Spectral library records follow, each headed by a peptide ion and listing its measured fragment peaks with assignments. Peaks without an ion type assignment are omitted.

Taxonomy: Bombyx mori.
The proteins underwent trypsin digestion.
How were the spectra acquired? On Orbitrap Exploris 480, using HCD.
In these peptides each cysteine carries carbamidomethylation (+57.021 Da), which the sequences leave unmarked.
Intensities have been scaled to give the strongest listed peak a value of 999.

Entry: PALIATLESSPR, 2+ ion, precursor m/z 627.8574
141.103(398) (a2)
157.134(39) (internal AL-CO)
169.098(999) (b2)
175.120(100) (y1)
185.129(45) (internal AL)
199.181(137) (internal LI-CO)
227.176(143) (internal LI)
255.146(104) (y2-NH3)
272.174(77) (y2)
282.182(709) (b3)
298.213(222) (internal ALI)
342.175(23) (y3-NH3)
359.207(27) (y3)
367.272(116) (a4)
369.251(335) (internal ALIA)
395.267(80) (b4)
438.307(30) (a5)
446.238(134) (y4)
466.305(29) (b5)
575.280(124) (y5)
688.364(142) (y6)
789.412(357) (y7)
842.436(54) (y8-H2O)
860.450(866) (y8)
955.516(44) (y9-H2O)
973.534(427) (y9)
1086.619(268) (y10)
1157.655(150) (y11)
Match probability: 99%

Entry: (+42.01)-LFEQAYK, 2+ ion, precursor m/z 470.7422
101.071(47) (imm Q)
102.055(23) (imm E)
120.081(227) (imm F)
128.107(999) (a1)
129.102(164) (y1-H2O)
130.087(112) (y1-NH3)
136.076(183) (imm Y)
147.113(200) (y1)
200.104(28) (internal QA)
235.107(18) (internal AY)
240.099(58) (internal EQ-H2O)
249.124(27) (internal FE-CO)
258.111(52) (internal EQ)
275.176(140) (a2)
277.119(32) (internal FE)
285.162(37) (b2-H2O)
292.166(24) (y2-H2O)
303.171(42) (b2)
310.177(162) (y2)
311.136(75) (internal EQA-H2O)
329.146(60) (internal EQA)
363.164(18) (internal QAY)
381.215(107) (y3)
405.176(63) (internal FEQ)
432.214(23) (b3)
476.215(52) (internal FEQA)
491.261(34) (y4-H2O)
492.250(57) (y4-NH3)
509.273(66) (y4)
620.303(58) (y5-H2O)
638.316(173) (y5)
785.384(211) (y6)
Match probability: 85%

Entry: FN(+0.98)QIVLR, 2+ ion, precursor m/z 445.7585
101.071(45) (imm Q)
120.081(999) (imm F)
158.093(35) (y1-NH3)
175.119(199) (y1)
244.093(57) (internal N(+0.98)Q)
263.103(36) (b2)
271.177(32) (y2-NH3)
288.204(47) (y2)
357.180(20) (internal N(+0.98)QI)
387.272(99) (y3)
391.165(20) (b3)
500.357(169) (y4)
611.389(37) (y5-NH3)
628.416(105) (y5)
726.415(34) (y6-NH3)
743.443(234) (y6)
Match probability: 99%

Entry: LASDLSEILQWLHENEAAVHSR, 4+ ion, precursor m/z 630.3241
175.072(118) (internal SD-CO)
175.120(218) (y1)
183.114(110) (internal LS-H2O)
185.129(999) (b2)
189.088(200) (internal SE-CO)
199.180(136) (internal IL-CO)
200.110(76) (y3++)
201.124(397) (internal LS)
203.067(319) (internal SD)
215.140(120) (internal EI-CO)
217.083(458) (internal SE)
227.176(99) (internal IL)
229.119(124) (internal DL)
242.150(250) (internal LQ)
243.134(83) (internal EI)
251.151(97) (internal LH)
256.093(261) (internal ASD-H2O)
262.152(212) (y2)
272.164(81) (b3)
274.104(331) (internal ASD)
298.141(111) (internal SDL-H2O)
312.156(165) (internal LSE-H2O)
316.151(265) (internal SDL)
330.167(406) (internal LSE)
355.236(103) (internal ILQ)
359.194(87) (a4)
369.179(108) (b4-H2O)
387.189(247) (b4)
399.211(474) (y3)
403.185(106) (internal SDLS)
428.231(175) (internal LQW)
443.252(109) (internal LSEI)
498.280(246) (y4)
569.316(409) (y5)
575.274(640) (y10++)
640.353(300) (y6)
698.342(82) (b7-H2O)
716.343(163) (b7)
724.858(450) (y12++)
769.398(170) (y7)
779.883(241) (y13-H2O++)
780.375(668) (y13-NH3++)
788.888(344) (y13++)
836.923(109) (y14-NH3++)
845.429(960) (y14++)
883.443(346) (y8)
893.466(104) (y15-NH3++)
901.973(483) (y15++)
957.988(79) (y16-NH3++)
966.495(250) (y16++)
1001.502(136) (y17-NH3++)
1010.007(636) (y17++)
1012.481(503) (y9)
1066.549(132) (y18++)
1149.541(663) (y10)
1262.631(267) (y11)
1448.710(217) (y12)
Match probability: 99%

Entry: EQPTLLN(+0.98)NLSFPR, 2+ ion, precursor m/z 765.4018
158.093(71) (y1-NH3)
171.113(228) (internal PT-CO)
175.120(463) (y1)
181.097(301) (internal PT-H2O)
187.144(52) (internal TL-CO)
199.108(248) (internal PT)
199.182(73) (internal LL-CO)
201.124(131) (internal LS)
215.139(58) (internal TL)
227.176(52) (internal LL)
228.135(68) (internal NL)
229.118(52) (internal LN(+0.98))
240.099(275) (b2-H2O)
241.080(122) (b2-NH3)
255.145(83) (y2-NH3)
258.109(232) (b2)
272.172(185) (y2)
294.182(229) (internal PTL-H2O)
312.193(210) (internal PTL)
419.241(66) (y3)
425.277(68) (internal PTLL)
438.200(107) (b4-H2O)
506.273(82) (y4)
619.355(83) (y5)
628.345(113) (y11-NH3++)
636.850(161) (y11++)
733.403(591) (y6)
831.411(68) (y7-NH3)
848.428(999) (y7)
961.515(782) (y8)
1074.595(302) (y9)
1175.649(235) (y10)
1254.681(65) (y11-H2O)
1272.699(794) (y11)
Match probability: 98%